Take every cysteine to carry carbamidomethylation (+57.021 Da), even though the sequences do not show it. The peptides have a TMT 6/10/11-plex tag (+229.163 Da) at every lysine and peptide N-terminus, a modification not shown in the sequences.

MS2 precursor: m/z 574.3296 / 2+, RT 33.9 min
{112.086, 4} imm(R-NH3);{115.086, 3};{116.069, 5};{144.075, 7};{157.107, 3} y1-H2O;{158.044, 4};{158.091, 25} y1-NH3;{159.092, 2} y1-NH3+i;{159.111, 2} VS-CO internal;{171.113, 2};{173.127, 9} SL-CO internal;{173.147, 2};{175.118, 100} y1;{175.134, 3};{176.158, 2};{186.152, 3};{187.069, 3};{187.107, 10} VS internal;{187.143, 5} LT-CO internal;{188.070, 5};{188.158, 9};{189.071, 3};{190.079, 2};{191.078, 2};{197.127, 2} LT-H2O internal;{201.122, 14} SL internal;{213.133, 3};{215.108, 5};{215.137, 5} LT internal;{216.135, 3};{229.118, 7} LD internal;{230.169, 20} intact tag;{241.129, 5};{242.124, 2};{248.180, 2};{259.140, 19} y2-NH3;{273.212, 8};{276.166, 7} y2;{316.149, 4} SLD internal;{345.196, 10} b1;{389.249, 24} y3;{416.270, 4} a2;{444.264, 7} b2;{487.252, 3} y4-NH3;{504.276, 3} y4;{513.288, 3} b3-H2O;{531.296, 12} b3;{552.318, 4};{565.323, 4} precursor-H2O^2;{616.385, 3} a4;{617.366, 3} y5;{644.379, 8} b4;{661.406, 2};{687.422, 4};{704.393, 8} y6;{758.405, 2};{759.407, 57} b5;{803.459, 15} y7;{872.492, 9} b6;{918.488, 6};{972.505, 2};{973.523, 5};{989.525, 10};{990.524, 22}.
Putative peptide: DVSLDLTR (very high)
Formula: C46[13C]4H87N12[15N]O17
Calculated monoisotopic mass: 1146.6447 Da
Mass error: -0.1 ppm
Explained intensity: 74%
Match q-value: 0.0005
Observed mass: 1146.645 Da
Residues whose order the peaks leave open: none

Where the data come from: EVs isolated from culture medium; proteins extracted with an exosome protein kit, reduced with DTT, alkylated with iodoacetamide, trypsin digested, C18 desalted, TMT labelled, HPLC fractionated, LC-MS/MS, MaxQuant. Sample conditions: organism: Haematococcus pluvialis; material: extracellular vesicles from culture medium; treatment: high light (350 µmol/m2/s) and sodium acetate (45 mM) stress; extract: exosome protein extraction kit, tryptic peptides; method: TMT labelling, HPLC fractionation, LC-MS/MS. Protein cleavage by trypsin.